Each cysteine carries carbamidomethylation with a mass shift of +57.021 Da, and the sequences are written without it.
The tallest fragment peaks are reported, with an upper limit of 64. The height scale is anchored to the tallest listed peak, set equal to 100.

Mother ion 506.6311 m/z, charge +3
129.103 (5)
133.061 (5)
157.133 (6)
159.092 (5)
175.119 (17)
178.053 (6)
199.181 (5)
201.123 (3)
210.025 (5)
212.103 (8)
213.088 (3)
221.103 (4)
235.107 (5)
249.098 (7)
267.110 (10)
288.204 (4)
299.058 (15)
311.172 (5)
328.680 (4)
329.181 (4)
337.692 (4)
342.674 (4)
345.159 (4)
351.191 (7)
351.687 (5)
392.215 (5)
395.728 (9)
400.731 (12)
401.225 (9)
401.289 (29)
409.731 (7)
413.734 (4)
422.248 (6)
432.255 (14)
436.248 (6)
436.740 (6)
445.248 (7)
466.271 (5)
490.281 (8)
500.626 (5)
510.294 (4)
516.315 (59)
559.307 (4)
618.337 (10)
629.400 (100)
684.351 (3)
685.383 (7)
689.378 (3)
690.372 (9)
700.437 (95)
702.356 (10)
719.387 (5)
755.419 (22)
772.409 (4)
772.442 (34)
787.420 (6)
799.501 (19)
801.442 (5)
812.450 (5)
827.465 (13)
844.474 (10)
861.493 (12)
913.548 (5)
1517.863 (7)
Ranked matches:
1. EHKLPNVALDLLR [99%]
Elemental formula: C68H116N20O19 | Calculated mass: 1516.8726 Da | Error: -0.7 ppm | Share of listed intensity explained: 58% | Source protein: Myb-binding protein 1A (Mybbp1a, Q7TPV4) | Location: 259-271 | Species: Mus musculus | Neutral mass: 1516.871 Da
Explained peaks:
175.119	y1
212.103	PN internal
249.098	b2-H2O
267.110	b2
288.204	y2
311.172	PNV internal
351.191	b6-H2O++
351.687	b6-NH3++
401.289	y3
409.731	b7++
436.248	b8-H2O++
436.740	b8-NH3++
445.248	b8++
490.281	b4-H2O
500.626	p-H2O+++
516.315	y4
559.307	b10++
629.400	y5
700.437	y6
702.356	b6-NH3
719.387	b6
799.501	y7
913.548	y8

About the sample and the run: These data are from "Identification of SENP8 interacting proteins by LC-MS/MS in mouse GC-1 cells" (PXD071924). The sample derives from Mus musculus. Conditions of this sample: strain: GC-1 spermatogonial cell line; material: cell lysate; extract: anti-Flag immunoprecipitation, in-gel digest. Digest: trypsin. Acquisition instrument: Orbitrap Fusion Lumos. Note that fragments of known charge are reported as if singly charged.